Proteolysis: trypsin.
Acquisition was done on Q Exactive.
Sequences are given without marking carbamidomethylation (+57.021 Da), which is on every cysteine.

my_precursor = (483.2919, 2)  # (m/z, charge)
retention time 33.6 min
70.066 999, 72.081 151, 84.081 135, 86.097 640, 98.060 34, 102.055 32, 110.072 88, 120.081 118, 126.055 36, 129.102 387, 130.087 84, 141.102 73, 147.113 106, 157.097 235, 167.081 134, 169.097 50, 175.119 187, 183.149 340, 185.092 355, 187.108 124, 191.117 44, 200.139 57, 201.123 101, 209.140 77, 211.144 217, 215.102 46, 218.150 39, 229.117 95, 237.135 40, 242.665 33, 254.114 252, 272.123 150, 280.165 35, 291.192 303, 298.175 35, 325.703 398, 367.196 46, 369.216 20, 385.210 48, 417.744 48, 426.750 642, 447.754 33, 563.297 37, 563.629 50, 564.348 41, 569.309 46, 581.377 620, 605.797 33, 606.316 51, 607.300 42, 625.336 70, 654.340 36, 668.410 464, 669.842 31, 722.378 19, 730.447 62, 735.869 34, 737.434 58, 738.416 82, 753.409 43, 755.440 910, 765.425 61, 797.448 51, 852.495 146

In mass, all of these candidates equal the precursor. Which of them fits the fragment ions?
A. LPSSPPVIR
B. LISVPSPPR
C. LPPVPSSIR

Option A.

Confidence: 99%
Peak assignments:
m/z 70.066: imm(P)
m/z 72.081: imm(V)
m/z 86.097: imm(L/I)
m/z 157.097: internal PS-CO
m/z 167.081: internal PS-H2O
m/z 175.119: y1
m/z 183.149: a2
m/z 185.092: internal PS
m/z 211.144: b2
m/z 242.665: y4 2+
m/z 254.114: internal PSS-H2O
m/z 272.123: internal PSS
m/z 280.165: b3-H2O
m/z 291.192: y5 2+
m/z 298.175: b3
m/z 325.703: y6-H2O 2+
m/z 367.196: b4-H2O
m/z 369.216: y7-H2O 2+
m/z 385.210: b4
m/z 417.744: y8-H2O 2+
m/z 426.750: y8 2+
m/z 564.348: y5-NH3
m/z 581.377: y5
m/z 668.410: y6
m/z 737.434: y7-H2O
m/z 738.416: y7-NH3
m/z 755.440: y7
m/z 852.495: y8